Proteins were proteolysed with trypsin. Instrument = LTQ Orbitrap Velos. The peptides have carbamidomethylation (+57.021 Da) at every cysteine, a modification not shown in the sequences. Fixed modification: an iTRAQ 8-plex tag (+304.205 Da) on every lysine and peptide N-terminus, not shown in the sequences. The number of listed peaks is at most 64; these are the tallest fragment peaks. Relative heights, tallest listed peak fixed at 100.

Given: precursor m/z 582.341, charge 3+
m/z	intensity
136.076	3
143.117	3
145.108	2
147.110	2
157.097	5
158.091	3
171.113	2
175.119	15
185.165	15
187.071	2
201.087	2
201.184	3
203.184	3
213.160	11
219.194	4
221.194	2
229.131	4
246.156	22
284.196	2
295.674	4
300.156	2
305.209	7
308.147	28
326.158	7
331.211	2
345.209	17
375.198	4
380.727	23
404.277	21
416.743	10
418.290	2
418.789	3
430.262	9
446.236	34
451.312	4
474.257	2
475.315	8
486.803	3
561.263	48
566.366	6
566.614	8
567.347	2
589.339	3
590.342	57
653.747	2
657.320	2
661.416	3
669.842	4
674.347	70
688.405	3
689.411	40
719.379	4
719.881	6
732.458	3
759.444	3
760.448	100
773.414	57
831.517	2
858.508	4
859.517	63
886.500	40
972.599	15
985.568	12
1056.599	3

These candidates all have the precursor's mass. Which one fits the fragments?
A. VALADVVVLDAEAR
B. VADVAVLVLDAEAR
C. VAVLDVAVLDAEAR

B, which is VADVAVLVLDAEAR.

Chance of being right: 0.99
Fragment annotation: {"int. VA-28": 143.117, "y1-17": 158.091, "int. VA": 171.113, "y1": 175.119, "int. VL-28": 185.165, "int. AD": 187.071, "int. AE": 201.087, "int. VL": 213.160, "y2-17": 229.131, "y2": 246.156, "int. AVL": 284.196, "int. LDA": 300.156, "y3": 375.198, "b1": 404.277, "y4": 446.236, "b2": 475.315, "y5": 561.263, "b3": 590.342, "y6-17": 657.320, "a4": 661.416, "y6": 674.347, "b4": 689.411, "a5": 732.458, "b5": 760.448, "y7": 773.414, "a6": 831.517, "b6": 859.517, "y8": 886.500, "b7": 972.599, "y9": 985.568, "y10": 1056.599}